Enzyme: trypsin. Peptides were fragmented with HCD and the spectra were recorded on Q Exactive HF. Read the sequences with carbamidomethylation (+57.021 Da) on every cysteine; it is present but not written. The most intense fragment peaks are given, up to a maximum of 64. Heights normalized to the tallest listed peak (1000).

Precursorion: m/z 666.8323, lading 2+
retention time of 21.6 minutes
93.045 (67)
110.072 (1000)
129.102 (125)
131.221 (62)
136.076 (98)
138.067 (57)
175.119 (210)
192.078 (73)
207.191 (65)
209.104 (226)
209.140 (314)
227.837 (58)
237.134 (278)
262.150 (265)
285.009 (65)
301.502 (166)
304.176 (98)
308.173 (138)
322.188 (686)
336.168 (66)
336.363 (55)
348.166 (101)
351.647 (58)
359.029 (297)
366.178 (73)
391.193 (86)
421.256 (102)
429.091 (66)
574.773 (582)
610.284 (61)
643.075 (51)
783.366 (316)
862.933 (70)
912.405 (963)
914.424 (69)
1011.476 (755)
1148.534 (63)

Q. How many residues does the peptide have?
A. 11 residues.

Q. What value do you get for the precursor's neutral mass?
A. The calculation (m/z − 1.00728) × 2 returns 1331.650 Da.

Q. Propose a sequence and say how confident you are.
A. IAHVEYQTESR
P(correct): 99%

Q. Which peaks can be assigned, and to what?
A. [(110.072, "imm. H"), (136.076, "imm. Y"), (175.119, "y1"), (209.104, "internal-AH"), (209.140, "internal-HV-CO"), (237.134, "internal-HV"), (262.150, "y2"), (304.176, "b3-H2O"), (308.173, "internal-AHV"), (322.188, "b3"), (348.166, "internal-HVE-H2O"), (366.178, "internal-HVE"), (391.193, "y3"), (421.256, "b4"), (574.773, "y9²⁺"), (610.284, "y10²⁺"), (783.366, "y6"), (912.405, "y7"), (1011.476, "y8"), (1148.534, "y9")]

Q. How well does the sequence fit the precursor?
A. From the calculated m/z, 666.8308, an error of +2.3 ppm follows.

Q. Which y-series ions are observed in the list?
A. y1, y2, y3, y6, y7, y8, y9 and y10.